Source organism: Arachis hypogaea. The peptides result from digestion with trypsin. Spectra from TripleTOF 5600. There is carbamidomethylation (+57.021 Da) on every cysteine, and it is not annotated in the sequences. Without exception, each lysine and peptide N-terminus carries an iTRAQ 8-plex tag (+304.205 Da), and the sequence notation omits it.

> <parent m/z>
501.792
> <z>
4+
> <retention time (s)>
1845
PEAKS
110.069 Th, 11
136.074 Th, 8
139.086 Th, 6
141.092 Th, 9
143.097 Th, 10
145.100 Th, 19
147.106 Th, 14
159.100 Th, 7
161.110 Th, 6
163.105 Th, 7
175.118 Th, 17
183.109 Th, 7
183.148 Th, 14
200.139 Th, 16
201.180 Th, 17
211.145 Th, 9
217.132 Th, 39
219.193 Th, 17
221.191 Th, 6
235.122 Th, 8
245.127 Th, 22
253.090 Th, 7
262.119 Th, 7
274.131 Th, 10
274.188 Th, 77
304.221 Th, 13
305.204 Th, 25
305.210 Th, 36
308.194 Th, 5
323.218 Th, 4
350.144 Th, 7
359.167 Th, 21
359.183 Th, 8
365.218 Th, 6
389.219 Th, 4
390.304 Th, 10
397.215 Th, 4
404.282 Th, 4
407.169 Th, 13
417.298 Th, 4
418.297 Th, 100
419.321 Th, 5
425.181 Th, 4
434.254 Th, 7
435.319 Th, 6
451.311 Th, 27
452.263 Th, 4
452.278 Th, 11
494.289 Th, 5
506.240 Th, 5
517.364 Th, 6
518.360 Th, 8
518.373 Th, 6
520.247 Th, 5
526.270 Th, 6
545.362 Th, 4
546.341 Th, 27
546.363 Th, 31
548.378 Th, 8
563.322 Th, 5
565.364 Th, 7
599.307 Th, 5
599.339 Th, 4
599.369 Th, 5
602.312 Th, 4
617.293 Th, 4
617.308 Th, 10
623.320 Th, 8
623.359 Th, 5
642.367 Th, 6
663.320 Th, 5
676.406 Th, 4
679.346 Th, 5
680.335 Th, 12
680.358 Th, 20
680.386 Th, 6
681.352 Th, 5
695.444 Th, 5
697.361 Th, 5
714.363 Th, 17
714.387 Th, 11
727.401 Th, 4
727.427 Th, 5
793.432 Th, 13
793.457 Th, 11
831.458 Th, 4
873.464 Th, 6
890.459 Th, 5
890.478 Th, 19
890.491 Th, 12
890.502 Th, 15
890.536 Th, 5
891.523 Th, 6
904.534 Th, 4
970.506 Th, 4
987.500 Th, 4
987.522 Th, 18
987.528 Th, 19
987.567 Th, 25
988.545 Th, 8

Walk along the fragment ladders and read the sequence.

The precursor has m/z 501.792 and charge 4+, which gives a neutral mass of 2003.139 Da.

Start at 19.018 (water plus a proton) and follow the y series from the C-terminus:
y1 175.118: +156.100 = R
y2 274.188: +99.070 = V
y3 389.219: +115.031 = D
y4 526.270: +137.051 = H
y5 623.320: +97.050 = P
y6 680.358: +57.038 = G
y7 793.432: +113.074 = L/I
y8 890.478: +97.046 = P
y9 987.528: +97.050 = P
Subtracting the last y ion from MH+: 1016.62 = an unread stretch

We read the b series from the N-terminus, starting from a proton (1.007):
b1 418.297: +417.290 = L/I with the terminal +304.21
b2 546.363: +128.066 = Q
b(n) 904.534: +358.171 = an unread stretch

Between the cleavages of b 904.534 and y 987.528, by the precursor mass: 113.09 = L/I

Reading, N- to C-terminus: LQ<gap 358.171>LPPLGPHDVR (unresolved stretches are given as masses). L = Leu or Ile.

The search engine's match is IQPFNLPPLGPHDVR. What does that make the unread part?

PFN weighs 358.164, for the gap of 358.171.
Calculated mass 2003.126 Da; observed 2003.139 Da.

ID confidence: confident
Assignments:
ion	m/z
H immonium	110.069
y_1	175.118
y_2	274.188
PHD internal	350.144
PPLG internal	365.218
y_3	389.219
a_1	390.304
y_7^2+	397.215
GPHD internal	407.169
b_1	418.297
a_2	518.360
y_4	526.270
b_2	546.363
PLGPHD internal	617.308
y_5	623.320
y_6-NH3	663.320
y_6	680.358
y_7	793.432
y_8-NH3	873.464
y_8	890.478
b_5	904.534
y_9-NH3	970.506
y_9	987.528